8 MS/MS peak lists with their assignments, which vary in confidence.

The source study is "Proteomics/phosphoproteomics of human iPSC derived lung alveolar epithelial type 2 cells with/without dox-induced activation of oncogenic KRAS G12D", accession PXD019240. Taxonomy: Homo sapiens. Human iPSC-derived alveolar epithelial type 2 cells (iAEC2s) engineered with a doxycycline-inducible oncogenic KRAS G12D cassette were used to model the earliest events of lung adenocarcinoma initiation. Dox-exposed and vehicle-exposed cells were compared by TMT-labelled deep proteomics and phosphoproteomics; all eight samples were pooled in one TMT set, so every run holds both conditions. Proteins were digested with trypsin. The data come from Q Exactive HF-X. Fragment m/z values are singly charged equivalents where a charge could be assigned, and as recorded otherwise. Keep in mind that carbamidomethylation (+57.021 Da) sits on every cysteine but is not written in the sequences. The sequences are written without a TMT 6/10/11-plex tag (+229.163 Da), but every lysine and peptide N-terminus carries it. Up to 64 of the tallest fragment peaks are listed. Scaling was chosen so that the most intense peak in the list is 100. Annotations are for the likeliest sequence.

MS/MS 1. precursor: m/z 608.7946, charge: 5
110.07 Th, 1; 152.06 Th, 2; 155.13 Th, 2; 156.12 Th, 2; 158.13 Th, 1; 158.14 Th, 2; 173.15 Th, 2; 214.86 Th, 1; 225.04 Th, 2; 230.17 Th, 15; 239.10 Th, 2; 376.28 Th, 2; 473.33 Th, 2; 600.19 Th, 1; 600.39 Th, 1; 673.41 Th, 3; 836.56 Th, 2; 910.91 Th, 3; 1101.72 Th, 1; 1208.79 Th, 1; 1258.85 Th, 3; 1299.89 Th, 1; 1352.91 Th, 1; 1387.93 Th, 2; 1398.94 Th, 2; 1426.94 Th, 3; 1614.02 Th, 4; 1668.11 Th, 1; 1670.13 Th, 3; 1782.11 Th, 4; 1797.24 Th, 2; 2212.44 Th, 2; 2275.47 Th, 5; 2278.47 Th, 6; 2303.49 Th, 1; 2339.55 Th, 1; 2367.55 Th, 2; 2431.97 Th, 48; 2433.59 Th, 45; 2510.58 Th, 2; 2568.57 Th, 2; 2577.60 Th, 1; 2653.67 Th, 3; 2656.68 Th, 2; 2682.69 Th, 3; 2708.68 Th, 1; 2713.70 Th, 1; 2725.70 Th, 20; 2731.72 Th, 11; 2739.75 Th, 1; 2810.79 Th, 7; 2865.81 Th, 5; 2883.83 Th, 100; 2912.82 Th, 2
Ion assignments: {"230.17": "cleaved tag", "376.28": "y1", "673.41": "y4", "1258.85": "b6", "1387.93": "y6", "1398.94": "a8", "1426.94": "b8", "1614.02": "y8", "1782.11": "y10", "2339.55": "a12", "2367.55": "b12", "2739.75": "y15"}
Sequences that fit: {"AAATKKPAPEKKPAEK": "90%"}

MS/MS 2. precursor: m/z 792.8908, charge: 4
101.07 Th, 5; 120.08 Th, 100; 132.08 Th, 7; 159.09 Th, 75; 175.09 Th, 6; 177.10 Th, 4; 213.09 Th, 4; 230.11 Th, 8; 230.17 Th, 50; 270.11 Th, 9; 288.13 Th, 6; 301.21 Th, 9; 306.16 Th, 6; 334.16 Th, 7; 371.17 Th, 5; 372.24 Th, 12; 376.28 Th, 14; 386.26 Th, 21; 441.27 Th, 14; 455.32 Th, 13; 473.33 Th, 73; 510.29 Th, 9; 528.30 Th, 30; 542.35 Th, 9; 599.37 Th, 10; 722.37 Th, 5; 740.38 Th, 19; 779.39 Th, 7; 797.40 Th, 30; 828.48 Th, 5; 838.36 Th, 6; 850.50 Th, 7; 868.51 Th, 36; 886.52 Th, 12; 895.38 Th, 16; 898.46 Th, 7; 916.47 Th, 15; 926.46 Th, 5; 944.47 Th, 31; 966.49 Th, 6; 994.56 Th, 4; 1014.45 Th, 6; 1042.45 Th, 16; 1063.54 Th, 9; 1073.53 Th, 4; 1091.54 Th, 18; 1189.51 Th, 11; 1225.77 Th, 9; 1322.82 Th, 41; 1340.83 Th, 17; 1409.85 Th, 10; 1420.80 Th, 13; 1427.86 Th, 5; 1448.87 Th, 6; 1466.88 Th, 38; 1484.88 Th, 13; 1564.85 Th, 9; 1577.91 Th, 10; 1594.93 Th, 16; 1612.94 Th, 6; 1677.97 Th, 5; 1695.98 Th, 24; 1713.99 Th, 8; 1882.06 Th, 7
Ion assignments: {"101.07": "Q immonium", "120.08": "F immonium", "159.09": "W immonium", "213.09": "internal PD", "230.11": "internal TQ", "230.17": "cleaved tag", "270.11": "internal PDG", "288.13": "internal WT", "301.21": "b1", "306.16": "internal FW-CO", "334.16": "internal FW", "372.24": "b2", "376.28": "y1", "441.27": "b3-H3PO4", "455.32": "y2-H2O", "473.33": "y2", "528.30": "b4-H3PO4", "542.35": "y3-H3PO4", "599.37": "internal GSPK", "740.38": "b6-H3PO4", "797.40": "b7-H3PO4", "838.36": "b6", "868.51": "y7-H3PO4", "895.38": "b7", "944.47": "b8-H3PO4", "966.49": "y7", "1014.45": "a8", "1042.45": "b8", "1091.54": "b9-H3PO4", "1189.51": "b9", "1225.77": "y8-H3PO4", "1322.82": "y9-H3PO4", "1409.85": "y10-H3PO4", "1420.80": "y9", "1466.88": "y11-H3PO4", "1564.85": "y11", "1594.93": "y12-H3PO4", "1695.98": "y13-H3PO4", "1882.06": "y14-H3PO4"}
Sequences that fit: {"AAS[+79.9663]SPDGFFWTQGSPKPGTAS[+79.9663]PK": "55%", "AASS[+79.9663]PDGFFWTQGSPKPGTAS[+79.9663]PK": "40%"}

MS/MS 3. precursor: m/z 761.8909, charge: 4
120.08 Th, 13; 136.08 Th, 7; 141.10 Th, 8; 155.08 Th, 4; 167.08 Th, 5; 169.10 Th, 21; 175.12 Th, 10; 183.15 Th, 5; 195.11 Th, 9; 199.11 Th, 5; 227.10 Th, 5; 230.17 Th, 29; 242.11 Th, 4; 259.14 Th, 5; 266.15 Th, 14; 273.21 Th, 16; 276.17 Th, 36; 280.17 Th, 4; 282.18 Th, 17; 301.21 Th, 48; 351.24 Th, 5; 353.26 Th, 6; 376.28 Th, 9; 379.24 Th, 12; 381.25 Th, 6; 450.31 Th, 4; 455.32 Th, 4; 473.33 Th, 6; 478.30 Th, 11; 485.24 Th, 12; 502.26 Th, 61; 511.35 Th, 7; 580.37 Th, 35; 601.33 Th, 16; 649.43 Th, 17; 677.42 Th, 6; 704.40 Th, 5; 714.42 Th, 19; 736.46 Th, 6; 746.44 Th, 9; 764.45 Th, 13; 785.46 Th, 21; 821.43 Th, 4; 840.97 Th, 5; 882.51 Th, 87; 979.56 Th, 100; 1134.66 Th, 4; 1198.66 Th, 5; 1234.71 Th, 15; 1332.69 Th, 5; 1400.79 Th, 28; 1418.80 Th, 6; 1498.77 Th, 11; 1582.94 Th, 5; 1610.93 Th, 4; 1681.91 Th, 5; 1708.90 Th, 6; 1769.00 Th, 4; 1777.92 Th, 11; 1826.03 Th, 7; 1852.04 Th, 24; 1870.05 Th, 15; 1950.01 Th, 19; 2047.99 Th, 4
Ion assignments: {"141.10": "internal PA-CO", "169.10": "internal PA", "175.12": "y1", "195.11": "internal PP", "199.11": "internal TP", "227.10": "internal PE", "230.17": "cleaved tag", "259.14": "y2-NH3", "266.15": "internal PPA", "273.21": "a1", "276.17": "y2", "282.18": "internal PAL", "301.21": "b1", "379.24": "internal PPAL", "381.25": "internal PALV", "478.30": "internal PPALV", "485.24": "y4-NH3", "502.26": "y4", "511.35": "b3", "580.37": "b4-H3PO4", "601.33": "y5", "677.42": "b5-H3PO4", "714.42": "y6", "764.45": "b6-H3PO4", "785.46": "y7", "882.51": "y8", "979.56": "y9", "1234.71": "b10-H3PO4", "1332.69": "b10", "1498.77": "b12-H3PO4", "1708.90": "b14-H3PO4", "2047.99": "b17-H2O"}
Sequences that fit: {"APLS[+79.9663]PSLNSRPS[+79.9663]PISATPPALVPETR": "50%", "APLS[+79.9663]PSLNSRPSPISAT[+79.9663]PPALVPETR": "30%", "APLS[+79.9663]PSLNSRPSPIS[+79.9663]ATPPALVPETR": "15%"}

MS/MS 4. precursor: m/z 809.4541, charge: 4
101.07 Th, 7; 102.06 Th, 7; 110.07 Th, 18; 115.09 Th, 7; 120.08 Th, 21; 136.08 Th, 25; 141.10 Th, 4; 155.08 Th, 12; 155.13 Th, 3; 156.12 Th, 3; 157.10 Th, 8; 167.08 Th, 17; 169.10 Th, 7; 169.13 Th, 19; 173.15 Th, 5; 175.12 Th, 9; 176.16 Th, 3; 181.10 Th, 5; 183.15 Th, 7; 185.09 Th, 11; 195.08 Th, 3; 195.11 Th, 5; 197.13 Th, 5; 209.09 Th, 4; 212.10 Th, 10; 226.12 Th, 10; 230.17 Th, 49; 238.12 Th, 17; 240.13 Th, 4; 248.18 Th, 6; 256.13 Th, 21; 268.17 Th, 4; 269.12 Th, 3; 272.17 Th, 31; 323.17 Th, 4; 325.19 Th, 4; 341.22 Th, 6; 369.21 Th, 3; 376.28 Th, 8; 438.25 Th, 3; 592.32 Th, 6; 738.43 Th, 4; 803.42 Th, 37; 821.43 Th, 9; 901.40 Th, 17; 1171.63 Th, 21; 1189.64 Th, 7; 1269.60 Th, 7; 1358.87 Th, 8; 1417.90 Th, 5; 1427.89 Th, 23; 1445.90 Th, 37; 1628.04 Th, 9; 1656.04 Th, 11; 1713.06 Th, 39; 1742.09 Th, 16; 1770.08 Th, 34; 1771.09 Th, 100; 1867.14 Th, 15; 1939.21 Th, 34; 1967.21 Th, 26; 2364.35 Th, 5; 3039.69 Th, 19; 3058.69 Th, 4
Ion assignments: {"175.12": "y1", "212.10": "internal GGP", "230.17": "cleaved tag", "238.12": "internal PSA-H2O", "256.13": "internal PSA", "268.17": "internal PLG", "269.12": "internal PNG", "272.17": "y2", "325.19": "internal LPN", "369.21": "internal PSAL", "438.25": "y4-H3PO4", "592.32": "y6-H3PO4", "803.42": "y8-H3PO4", "901.40": "y8", "1171.63": "y12-H3PO4", "1269.60": "y12", "1358.87": "b8", "1417.90": "a9", "1427.89": "b9-H2O", "1445.90": "b9", "1628.04": "a11", "1656.04": "b11", "1713.06": "b12", "1742.09": "a13", "1770.08": "b13", "1867.14": "b14"}
Sequences that fit: {"NKPRPPPLSPLGGPVPSALPNGPPS[+79.9663]PR": "90%"}

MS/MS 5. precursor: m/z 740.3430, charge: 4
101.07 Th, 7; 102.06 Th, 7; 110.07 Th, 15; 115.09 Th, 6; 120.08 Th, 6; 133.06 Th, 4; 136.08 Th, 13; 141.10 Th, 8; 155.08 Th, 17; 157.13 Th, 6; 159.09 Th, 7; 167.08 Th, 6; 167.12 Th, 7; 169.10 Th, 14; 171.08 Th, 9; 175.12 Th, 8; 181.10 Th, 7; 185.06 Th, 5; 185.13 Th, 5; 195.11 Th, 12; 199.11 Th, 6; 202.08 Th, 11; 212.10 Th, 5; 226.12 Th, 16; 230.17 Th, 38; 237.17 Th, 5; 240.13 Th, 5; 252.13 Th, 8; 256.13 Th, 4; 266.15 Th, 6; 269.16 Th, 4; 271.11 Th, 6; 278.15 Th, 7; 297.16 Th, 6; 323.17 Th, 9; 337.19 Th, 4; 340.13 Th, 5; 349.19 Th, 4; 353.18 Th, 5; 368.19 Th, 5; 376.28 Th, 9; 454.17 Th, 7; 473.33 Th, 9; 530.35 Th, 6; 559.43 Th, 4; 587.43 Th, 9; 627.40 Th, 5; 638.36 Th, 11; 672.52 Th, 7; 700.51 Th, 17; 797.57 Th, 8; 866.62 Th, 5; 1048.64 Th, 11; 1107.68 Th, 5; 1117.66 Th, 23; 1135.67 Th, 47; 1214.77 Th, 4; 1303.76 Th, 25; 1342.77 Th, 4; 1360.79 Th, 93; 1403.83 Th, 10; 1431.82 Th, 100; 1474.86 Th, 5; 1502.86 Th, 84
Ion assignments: {"133.06": "y1", "141.10": "internal PA-CO", "157.13": "internal AI-CO", "169.10": "internal PA", "185.13": "internal AI", "202.08": "y2-H3PO4", "226.12": "internal PAG", "230.17": "cleaved tag", "297.16": "internal PAGA", "368.19": "internal PAGAA", "559.43": "a1", "587.43": "b1", "1048.64": "b6", "1107.68": "a7", "1117.66": "b7-H2O", "1135.67": "b7", "1303.76": "b9", "1342.77": "b10-H2O", "1360.79": "b10", "1403.83": "a11", "1431.82": "b11", "1474.86": "a12", "1502.86": "b12"}
Sequences that fit: {"KSVSTSSPAGAAIAS[+79.9663]TSGASNNSSS[+79.9663]N": "15%", "KSVSTSSPAGAAIASTS[+79.9663]GASNNSSS[+79.9663]N": "10%", "KSVSTSSPAGAAIASTSGASNNS[+79.9663]SS[+79.9663]N": "10%", "KSVSTSSPAGAAIASTSGAS[+79.9663]NNSSS[+79.9663]N": "10%"}

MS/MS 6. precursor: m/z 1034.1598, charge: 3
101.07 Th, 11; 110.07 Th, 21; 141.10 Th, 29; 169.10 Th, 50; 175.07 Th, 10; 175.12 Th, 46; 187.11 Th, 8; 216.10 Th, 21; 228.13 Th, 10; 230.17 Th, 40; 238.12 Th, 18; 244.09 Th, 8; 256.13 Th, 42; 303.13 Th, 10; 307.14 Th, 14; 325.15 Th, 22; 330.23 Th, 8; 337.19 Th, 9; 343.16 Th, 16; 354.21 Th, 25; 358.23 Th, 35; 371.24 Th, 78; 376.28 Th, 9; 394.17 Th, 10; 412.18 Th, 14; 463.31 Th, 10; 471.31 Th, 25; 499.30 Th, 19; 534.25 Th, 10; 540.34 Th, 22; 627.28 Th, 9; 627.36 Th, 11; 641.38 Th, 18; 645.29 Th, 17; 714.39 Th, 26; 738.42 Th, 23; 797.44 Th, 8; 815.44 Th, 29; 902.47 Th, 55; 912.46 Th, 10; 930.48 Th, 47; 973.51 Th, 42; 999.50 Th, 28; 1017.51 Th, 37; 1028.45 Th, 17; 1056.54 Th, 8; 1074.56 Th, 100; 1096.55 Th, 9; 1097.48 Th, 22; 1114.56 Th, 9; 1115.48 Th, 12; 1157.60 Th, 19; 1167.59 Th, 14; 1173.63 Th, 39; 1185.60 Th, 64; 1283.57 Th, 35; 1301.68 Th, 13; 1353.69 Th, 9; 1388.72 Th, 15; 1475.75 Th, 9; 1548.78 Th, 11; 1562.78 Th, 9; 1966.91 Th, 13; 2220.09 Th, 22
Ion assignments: {"101.07": "Q immonium", "141.10": "internal PA-CO", "169.10": "internal PA", "175.07": "internal SS", "175.12": "y1", "216.10": "internal SQ", "228.13": "internal QV", "230.17": "cleaved tag", "238.12": "internal SPA-H2O", "256.13": "internal SPA", "330.23": "a1", "337.19": "internal PAPA", "343.16": "internal PASS", "354.21": "y3-NH3", "358.23": "b1", "371.24": "y3", "471.31": "b2", "499.30": "y4", "540.34": "b3-H3PO4", "627.36": "y5", "641.38": "b4-H3PO4", "714.39": "y6", "815.44": "y7", "902.47": "y8", "930.48": "b7-H3PO4", "973.51": "y9", "1017.51": "b8-H3PO4", "1028.45": "b7", "1056.54": "y10-H2O", "1074.56": "y10", "1097.48": "b8-H2O", "1114.56": "b9-H3PO4", "1115.48": "b8", "1173.63": "y11", "1185.60": "b10-H3PO4", "1283.57": "b10", "1301.68": "y12", "1353.69": "b12-H3PO4", "1388.72": "y13", "1475.75": "y14", "1562.78": "y15"}
Sequences that fit: {"QLS[+79.9663]TSSDSPAPASSSSQVTASTSQQPVR": "80%", "QLST[+79.9663]SSDSPAPASSSSQVTASTSQQPVR": "10%", "QLSTS[+79.9663]SDSPAPASSSSQVTASTSQQPVR": "5%"}

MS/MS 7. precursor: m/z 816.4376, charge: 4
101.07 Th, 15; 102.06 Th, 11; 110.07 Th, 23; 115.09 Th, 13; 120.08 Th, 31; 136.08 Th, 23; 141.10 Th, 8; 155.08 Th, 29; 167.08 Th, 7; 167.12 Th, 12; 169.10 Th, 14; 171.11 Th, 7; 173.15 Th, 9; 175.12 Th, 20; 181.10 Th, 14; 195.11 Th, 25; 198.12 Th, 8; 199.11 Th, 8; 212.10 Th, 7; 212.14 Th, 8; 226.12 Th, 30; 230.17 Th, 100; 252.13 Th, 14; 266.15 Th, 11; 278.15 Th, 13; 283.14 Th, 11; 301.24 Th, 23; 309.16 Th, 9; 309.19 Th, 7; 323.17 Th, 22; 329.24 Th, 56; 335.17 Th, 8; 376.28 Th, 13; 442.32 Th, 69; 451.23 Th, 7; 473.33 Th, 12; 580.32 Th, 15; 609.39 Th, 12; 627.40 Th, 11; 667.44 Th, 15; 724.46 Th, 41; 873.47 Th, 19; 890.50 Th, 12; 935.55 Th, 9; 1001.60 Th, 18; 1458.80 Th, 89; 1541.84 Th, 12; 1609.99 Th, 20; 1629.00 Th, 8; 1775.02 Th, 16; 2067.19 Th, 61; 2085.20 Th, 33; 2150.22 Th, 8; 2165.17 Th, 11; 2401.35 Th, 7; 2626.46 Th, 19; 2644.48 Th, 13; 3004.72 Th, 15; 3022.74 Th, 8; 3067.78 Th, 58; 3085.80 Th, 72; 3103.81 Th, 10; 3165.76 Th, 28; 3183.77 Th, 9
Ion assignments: {"101.07": "Q immonium", "175.12": "y1", "212.10": "internal PGG", "226.12": "internal PGA", "230.17": "cleaved tag", "252.13": "internal GPP", "283.14": "internal PQG", "301.24": "a1", "309.16": "internal PGGP", "329.24": "b1", "442.32": "b2", "580.32": "y6", "667.44": "b4", "724.46": "b5", "873.47": "y9-NH3", "890.50": "y9", "1001.60": "b8-H3PO4"}
Sequences that fit: {"VLPQGPPT[+79.9663]PAKT[+79.9663]PGASAALPGRPGGPPR": "50%", "VLPQGPPT[+79.9663]PAKTPGAS[+79.9663]AALPGRPGGPPR": "30%", "VLPQGPPTPAKT[+79.9663]PGAS[+79.9663]AALPGRPGGPPR": "5%"}

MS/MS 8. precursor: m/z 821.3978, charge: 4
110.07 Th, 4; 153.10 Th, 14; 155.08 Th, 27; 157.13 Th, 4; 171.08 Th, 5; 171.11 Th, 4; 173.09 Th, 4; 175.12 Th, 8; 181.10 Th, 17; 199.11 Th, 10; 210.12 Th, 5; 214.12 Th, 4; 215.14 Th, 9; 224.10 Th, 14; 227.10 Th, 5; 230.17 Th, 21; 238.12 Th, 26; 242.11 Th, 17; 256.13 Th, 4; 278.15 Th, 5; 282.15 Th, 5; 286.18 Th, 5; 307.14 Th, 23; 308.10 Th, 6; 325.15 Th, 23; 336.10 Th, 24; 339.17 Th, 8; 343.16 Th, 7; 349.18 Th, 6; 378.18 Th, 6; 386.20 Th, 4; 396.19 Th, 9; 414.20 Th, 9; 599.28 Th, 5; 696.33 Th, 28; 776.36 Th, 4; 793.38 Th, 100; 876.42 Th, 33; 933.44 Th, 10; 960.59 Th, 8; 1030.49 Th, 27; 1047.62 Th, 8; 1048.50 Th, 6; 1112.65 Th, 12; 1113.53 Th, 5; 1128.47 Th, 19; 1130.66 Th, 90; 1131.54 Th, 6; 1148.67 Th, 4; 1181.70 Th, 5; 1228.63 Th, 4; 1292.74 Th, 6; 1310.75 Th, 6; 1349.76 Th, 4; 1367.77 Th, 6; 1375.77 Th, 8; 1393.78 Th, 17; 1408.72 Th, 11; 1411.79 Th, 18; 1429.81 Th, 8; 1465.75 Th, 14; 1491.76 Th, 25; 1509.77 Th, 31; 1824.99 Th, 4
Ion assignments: {"155.08": "internal PG", "171.11": "internal PT-CO", "173.09": "internal TA", "175.12": "y1", "181.10": "internal PT-H2O", "199.11": "internal PT", "215.14": "internal IT", "224.10": "internal PGS-H2O", "230.17": "cleaved tag", "238.12": "internal TPG-H2O", "242.11": "internal PGS", "256.13": "internal TPG", "282.15": "internal PPS", "286.18": "internal TAI", "336.10": "internal PGT[+79.9663]", "343.16": "internal TPGS", "349.18": "y3", "414.20": "internal PGSTA", "599.28": "y5", "696.33": "y6", "776.36": "y7-NH3", "793.38": "y7", "876.42": "y8-H3PO4", "933.44": "y9-H3PO4", "960.59": "b6", "1030.49": "y10-H3PO4", "1047.62": "b7", "1128.47": "y10", "1130.66": "b8-H3PO4", "1131.54": "y11-H3PO4", "1228.63": "b8", "1408.72": "b10-H2O", "1429.81": "b11-H3PO4", "1509.77": "b11-H2O"}
Sequences that fit: {"AGKSGTST[+79.9663]PTTPGSTAITPGT[+79.9663]PPSYSSR": "50%", "AGKSGTSTPTT[+79.9663]PGSTAITPGT[+79.9663]PPSYSSR": "20%", "AGKSGTSTPT[+79.9663]TPGSTAITPGT[+79.9663]PPSYSSR": "10%"}